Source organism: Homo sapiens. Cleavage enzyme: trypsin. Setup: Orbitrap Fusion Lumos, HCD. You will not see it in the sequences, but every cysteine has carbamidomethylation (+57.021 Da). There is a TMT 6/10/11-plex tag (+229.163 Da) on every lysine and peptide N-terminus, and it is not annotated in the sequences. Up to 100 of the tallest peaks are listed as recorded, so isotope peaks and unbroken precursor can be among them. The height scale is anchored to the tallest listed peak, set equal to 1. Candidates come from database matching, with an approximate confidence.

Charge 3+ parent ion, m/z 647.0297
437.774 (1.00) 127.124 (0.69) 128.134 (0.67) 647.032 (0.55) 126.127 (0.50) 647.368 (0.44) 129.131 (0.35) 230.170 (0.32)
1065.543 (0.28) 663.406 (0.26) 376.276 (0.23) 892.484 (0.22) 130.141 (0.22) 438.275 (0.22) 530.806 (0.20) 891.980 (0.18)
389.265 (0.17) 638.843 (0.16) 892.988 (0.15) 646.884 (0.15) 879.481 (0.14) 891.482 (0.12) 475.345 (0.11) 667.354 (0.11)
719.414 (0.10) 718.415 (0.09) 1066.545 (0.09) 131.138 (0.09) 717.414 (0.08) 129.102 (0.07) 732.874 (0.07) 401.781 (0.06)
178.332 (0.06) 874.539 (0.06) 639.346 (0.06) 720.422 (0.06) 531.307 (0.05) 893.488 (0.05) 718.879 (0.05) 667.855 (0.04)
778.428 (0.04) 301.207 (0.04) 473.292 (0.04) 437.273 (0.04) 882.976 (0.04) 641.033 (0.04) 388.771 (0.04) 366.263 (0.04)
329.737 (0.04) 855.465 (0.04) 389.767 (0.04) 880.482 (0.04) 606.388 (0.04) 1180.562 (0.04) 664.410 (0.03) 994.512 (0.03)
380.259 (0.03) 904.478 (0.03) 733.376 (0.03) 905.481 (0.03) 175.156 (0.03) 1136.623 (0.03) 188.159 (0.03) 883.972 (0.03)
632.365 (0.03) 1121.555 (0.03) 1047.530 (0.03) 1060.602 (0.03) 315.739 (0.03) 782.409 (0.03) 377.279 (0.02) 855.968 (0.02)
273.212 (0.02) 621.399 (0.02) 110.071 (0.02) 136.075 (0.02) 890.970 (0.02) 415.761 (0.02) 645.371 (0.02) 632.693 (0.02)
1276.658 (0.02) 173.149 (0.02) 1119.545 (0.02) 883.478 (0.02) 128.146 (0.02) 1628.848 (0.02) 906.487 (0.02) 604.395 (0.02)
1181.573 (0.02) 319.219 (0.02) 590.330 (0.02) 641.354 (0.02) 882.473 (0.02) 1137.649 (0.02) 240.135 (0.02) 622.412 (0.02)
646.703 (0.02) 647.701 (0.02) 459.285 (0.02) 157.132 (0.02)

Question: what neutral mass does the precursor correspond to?
Taking the proton mass 1.00728 off the m/z and then multiplying by 3 gives 1938.067 Da.

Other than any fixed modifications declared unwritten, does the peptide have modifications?
Yes, it bears deamidation on N4.

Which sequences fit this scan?
AKTN(deam)ADTDGMVK
P(correct): 0.99

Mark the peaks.
tag reporter = 126.127, tag reporter = 127.124, tag reporter = 128.134, tag reporter = 129.131, tag reporter = 130.141, tag reporter = 131.138, cleaved tag = 230.170, a1 = 273.212, b1 = 301.207, b2^2 = 329.737, y1 = 376.276, y1 13C = 377.279, b3^2 = 380.259, b4^2 = 437.774, b4^2 13C = 438.275, b5^2 = 473.292, y2 = 475.345, b6^2 = 530.806, b6^2 13C = 531.307, y3 = 606.388, b8^2 = 638.843, b8^2 13C = 639.346, precursor-H2O^3 = 641.033, precursor-NH3^3 = 641.354, precursor^3 = 647.032, precursor^3 13C = 647.368, precursor^3 13C2 = 647.701, y4 = 663.406, y4 13C = 664.410, b9^2 = 667.354, b9^2 13C = 667.855, b10^2 = 732.874, b10^2 13C = 733.376, y5 = 778.428, b11^2 = 782.409, b4 = 874.539, y6 = 879.481, y6 13C = 880.482, y7 = 994.512, y8-H2O = 1047.530, b6 = 1060.602, y8 = 1065.543, y8 13C = 1066.545, y9 = 1180.562, y9 13C = 1181.573

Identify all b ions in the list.
b1, b2, b3, b4, b5, b6, b8, b9, b10 and b11.

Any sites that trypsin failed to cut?
The missed-cleavage count is 1, with no cut after K2.

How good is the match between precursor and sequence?
Calculation gives m/z 647.0306, hence an error of -1.4 ppm.

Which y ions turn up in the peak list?
y1, y2, y3, y4, y5, y6, y7, y8 and y9.